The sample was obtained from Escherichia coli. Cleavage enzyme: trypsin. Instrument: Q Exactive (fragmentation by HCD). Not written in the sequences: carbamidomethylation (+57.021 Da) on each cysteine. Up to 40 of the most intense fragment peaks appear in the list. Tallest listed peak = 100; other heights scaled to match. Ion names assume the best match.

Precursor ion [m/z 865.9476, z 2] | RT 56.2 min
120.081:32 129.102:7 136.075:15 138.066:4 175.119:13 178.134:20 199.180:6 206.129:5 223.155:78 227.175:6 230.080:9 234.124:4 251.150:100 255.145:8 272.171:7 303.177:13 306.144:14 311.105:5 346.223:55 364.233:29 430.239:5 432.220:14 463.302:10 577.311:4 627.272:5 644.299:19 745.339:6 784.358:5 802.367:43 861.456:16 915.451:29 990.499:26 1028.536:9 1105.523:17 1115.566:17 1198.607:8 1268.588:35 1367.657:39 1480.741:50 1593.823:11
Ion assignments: 120.081 is immonium F | 136.075 is immonium Y | 175.119 is y1 | 199.180 is internal LI-CO | 223.155 is a2 | 227.175 is internal LI | 251.150 is b2 | 255.145 is y2-NH3 | 272.171 is y2 | 346.223 is b3-H2O | 364.233 is b3 | 430.239 is y4 | 463.302 is b4 | 577.311 is y5 | 861.456 is y8 | 990.499 is y9 | 1105.523 is y10 | 1268.588 is y11 | 1367.657 is y12 | 1480.741 is y13 | 1593.823 is y14
Plausible peptides:
#1 HLIVYDEGNLFSAPR [0.99]
Modified residues: none | Elemental formula: C79H119N21O23 | Mass error: +1.1 ppm | Matched intensity: 71% | Bonds covered: 11 of 14 | Protein match: 3-mercaptopyruvate sulfurtransferase (sseA, P58388)
Probable second peptide in the scan: TGFYM[Oxidation]SLIGTPDEQR/2 at m/z 865.91, with 303.177 is y2 | 306.144 is b3 | 432.220 is y3 | 644.299 is y5 | 802.367 is y7 | 915.451 is y8 | 1028.536 is y9 | 1115.566 is y10